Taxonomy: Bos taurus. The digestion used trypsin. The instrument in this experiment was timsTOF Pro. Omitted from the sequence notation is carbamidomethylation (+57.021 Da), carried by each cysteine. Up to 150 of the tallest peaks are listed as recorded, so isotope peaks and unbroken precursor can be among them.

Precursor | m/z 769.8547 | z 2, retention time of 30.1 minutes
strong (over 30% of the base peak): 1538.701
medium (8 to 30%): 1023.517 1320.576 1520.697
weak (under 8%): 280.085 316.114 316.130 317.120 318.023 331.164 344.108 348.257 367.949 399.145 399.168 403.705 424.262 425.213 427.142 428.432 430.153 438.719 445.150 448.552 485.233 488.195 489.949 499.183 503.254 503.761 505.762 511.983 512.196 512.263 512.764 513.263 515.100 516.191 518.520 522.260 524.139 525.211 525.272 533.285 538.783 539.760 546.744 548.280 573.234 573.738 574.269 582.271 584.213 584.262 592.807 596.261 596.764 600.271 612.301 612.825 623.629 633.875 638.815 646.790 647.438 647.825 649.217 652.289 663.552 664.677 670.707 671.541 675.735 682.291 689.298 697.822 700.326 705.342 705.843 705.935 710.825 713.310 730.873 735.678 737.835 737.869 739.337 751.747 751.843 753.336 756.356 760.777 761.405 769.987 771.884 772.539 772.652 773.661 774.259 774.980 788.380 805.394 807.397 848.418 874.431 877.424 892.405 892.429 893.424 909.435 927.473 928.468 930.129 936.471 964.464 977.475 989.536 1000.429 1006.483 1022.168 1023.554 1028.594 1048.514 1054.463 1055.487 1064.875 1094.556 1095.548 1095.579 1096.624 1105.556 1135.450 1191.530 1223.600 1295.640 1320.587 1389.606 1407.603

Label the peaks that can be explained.
316.114 b3, 424.262 PGLR internal, 427.142 b4-H2O, 445.150 b4, 485.233 y4, 488.195 a5, 503.254 y9-H2O++, 512.263 y9++, 516.191 b5, 538.783 y10-H2O++, 596.261 b11++, 612.301 y11++, 638.815 y12-H2O++, 647.825 y12++, 652.289 b12-NH3++, 705.342 y13++, 739.337 y6-NH3, 756.356 y6, 909.435 y8-NH3, 1006.483 y9-NH3, 1023.517 y9, 1054.463 b10, 1094.556 y10, 1191.530 b11, 1223.600 y11, 1320.576 b12, 1389.606 b13-H2O, 1407.603 b13, 1538.701 p

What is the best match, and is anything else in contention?
EDAEAPGLRDHESL 99%